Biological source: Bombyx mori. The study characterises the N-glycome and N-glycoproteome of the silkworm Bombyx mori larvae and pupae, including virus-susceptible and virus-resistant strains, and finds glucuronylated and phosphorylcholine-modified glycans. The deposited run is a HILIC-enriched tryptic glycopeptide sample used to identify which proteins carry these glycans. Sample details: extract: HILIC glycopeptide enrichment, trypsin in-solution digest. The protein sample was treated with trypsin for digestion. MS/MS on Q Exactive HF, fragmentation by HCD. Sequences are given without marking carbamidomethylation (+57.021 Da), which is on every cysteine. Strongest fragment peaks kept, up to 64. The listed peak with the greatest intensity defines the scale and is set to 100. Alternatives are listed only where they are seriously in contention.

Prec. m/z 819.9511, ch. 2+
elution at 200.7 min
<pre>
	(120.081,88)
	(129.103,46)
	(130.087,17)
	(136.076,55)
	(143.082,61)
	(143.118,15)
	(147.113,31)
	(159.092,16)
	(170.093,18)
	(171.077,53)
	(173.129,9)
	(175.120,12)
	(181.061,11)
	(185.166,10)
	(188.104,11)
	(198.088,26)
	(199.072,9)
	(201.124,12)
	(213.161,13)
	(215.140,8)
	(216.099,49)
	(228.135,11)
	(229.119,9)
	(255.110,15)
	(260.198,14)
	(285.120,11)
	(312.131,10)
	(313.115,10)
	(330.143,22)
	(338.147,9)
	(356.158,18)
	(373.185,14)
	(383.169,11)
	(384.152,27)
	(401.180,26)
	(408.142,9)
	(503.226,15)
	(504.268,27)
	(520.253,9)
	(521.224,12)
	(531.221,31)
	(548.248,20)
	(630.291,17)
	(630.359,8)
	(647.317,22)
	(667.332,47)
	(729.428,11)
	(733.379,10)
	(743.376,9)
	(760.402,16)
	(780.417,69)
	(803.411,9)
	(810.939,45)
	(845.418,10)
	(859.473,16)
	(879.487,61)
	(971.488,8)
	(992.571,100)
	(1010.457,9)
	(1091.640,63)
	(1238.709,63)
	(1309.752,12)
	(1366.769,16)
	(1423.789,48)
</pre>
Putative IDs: unidentified
Precursor neutral mass: 1637.888 Da